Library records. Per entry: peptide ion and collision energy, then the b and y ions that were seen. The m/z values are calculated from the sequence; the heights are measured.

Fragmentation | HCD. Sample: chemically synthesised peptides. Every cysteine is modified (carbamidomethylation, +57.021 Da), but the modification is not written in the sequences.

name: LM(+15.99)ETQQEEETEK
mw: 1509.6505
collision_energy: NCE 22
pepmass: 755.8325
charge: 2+
mass int Annotation
147.1128 106 y1
261.1267 749 b2
276.1554 85 y2
377.2031 183 y3
390.1693 293 b3
491.2170 177 b4
506.2457 143 y4
561.2515 8 y9^2+
619.2756 136 b5
625.7728 36 y10^2+
635.2883 146 y5
699.2905 350 y11^2+
747.3342 1000 b6
764.3309 199 y6
876.3768 58 b7
892.3894 192 y7
1005.4194 49 b8
1020.4480 165 y8
1121.4957 215 y9
1134.4619 56 b9
1235.5096 16 b10
1250.5383 546 y10
1364.5522 39 b11
1397.5737 8 y11

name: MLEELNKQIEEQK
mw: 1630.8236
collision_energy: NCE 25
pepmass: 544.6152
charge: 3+
mass int Annotation
147.1128 22 y1
245.1318 160 b2
275.1714 41 y2
323.6740 6 y5^2+
374.1744 29 b3
387.7032 2 y6^2+
404.2140 24 y3
429.7231 2 b7^2+
451.7507 18 y7^2+
493.7524 13 b8^2+
503.2170 14 b4
508.7722 37 y8^2+
533.2566 76 y4
550.2944 3 b9^2+
565.3142 81 y9^2+
614.8157 3 b10^2+
616.3011 6 b5
629.8355 152 y10^2+
646.3406 73 y5
694.3568 1000 y11^2+
730.3440 6 b6
743.3663 12 b12^2+
750.8989 560 y12^2+
774.3992 41 y6
858.4390 12 b7
902.4942 17 y7
986.4976 22 b8
1016.5371 17 y8
1099.5817 2 b9
1129.6212 7 y9
1258.6637 2 y10

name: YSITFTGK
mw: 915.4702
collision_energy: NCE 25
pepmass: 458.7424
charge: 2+
mass int Annotation
147.1128 70 y1
204.1343 155 y2
226.6288 1 y4^2+
251.1026 916 b2
277.1526 11 y5^2+
305.1819 275 y3
333.6947 117 y6^2+
364.1867 15 b3
377.2107 10 y7^2+
452.2504 292 y4
465.2344 32 b4
553.2980 879 y5
612.3028 2 b5
666.3821 1000 y6
713.3505 1 b6
753.4141 921 y7
770.3719 1 b7

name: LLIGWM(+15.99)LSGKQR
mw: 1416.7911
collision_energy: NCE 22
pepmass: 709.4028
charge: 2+
mass int Annotation
175.1190 52 y1
227.1754 279 b2
303.1775 41 y2
397.2809 61 b4
488.2939 114 y4
511.2660 35 y8^2+
539.7767 364 y9^2+
575.3260 120 y5
583.3602 40 b5
596.3188 1000 y10^2+
652.8608 125 y11^2+
688.4100 160 y6
835.4454 141 y7
1021.5248 108 y8
1078.5463 238 y9
1191.6302 78 y10
1243.6868 37 b11

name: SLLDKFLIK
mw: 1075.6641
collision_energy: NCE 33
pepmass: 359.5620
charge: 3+
mass int Annotation
147.1128 1000 y1
201.1234 530 b2
260.1969 404 y2
373.2809 187 y3
382.2393 117 y6^2+
438.7813 80 y7^2+
520.3494 294 y4
648.4443 282 y5
763.4713 407 y6

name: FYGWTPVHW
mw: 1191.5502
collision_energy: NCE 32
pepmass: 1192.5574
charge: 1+
mass int Annotation
311.1390 61 b2
342.1561 1000 y2
368.1605 106 b3
441.2245 81 y3
538.2772 667 y4
639.3250 147 y5
655.2875 81 b5
882.4257 53 y7
988.4676 188 b8

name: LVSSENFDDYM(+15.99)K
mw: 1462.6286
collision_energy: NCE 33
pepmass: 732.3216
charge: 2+
mass int Annotation
147.1128 570 y1
213.1598 846 b2
294.1482 362 y2
300.1918 148 b3
457.2115 458 y3
572.2385 261 y4
687.2654 344 y5
834.3339 298 y6
948.3768 318 y7
1164.4514 157 y9
1251.4834 1000 y10